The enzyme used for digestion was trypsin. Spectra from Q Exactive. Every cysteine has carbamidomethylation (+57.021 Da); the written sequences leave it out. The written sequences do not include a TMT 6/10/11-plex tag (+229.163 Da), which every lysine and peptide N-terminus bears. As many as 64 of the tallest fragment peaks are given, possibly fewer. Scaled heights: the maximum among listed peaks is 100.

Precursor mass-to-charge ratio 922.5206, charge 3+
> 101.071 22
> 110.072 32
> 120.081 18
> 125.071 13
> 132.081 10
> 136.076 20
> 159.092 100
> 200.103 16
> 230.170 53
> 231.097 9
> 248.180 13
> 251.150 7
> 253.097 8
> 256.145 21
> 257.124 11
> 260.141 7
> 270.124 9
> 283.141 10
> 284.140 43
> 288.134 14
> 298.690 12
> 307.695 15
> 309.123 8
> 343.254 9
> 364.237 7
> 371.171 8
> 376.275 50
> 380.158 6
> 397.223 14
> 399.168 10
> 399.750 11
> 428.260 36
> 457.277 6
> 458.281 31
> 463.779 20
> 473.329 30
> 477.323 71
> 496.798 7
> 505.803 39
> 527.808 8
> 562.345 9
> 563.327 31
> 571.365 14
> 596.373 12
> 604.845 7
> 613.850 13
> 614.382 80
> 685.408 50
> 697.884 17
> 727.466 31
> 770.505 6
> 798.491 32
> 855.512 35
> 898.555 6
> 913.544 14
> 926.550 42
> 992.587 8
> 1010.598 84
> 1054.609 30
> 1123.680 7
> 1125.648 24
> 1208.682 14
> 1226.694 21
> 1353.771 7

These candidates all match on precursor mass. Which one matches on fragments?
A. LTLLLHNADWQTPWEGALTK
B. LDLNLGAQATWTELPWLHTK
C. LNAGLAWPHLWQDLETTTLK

B.

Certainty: very strong
Labelled peaks:
159.09 imm W
1010.60 y6
614.38 y3
477.32 y2
230.17 tag ion
685.41 b4
376.28 y1
284.14 int PW
926.55 b7
505.80 y6++
855.51 b6
110.07 imm H
798.49 b5
458.28 b2
727.47 y4
1054.61 b8
1125.65 b9
101.07 imm Q
1226.69 b10
256.15 int PW-CO
200.10 int AQ
307.70 y3++
913.54 y5
288.13 int TW
397.22 int LPW
571.37 b3
1208.68 b10-H2O
596.37 y3-H2O
298.69 y3-H2O++
257.12 int GAQ
270.12 int TW-H2O
343.25 b1
231.10 int TE
562.35 y7++
992.59 y6-H2O
364.24 y4++
1353.77 y9
1123.68 y7
260.14 int TW-CO
496.80 y6-H2O++
251.15 int LH
457.28 y5++
898.56 a7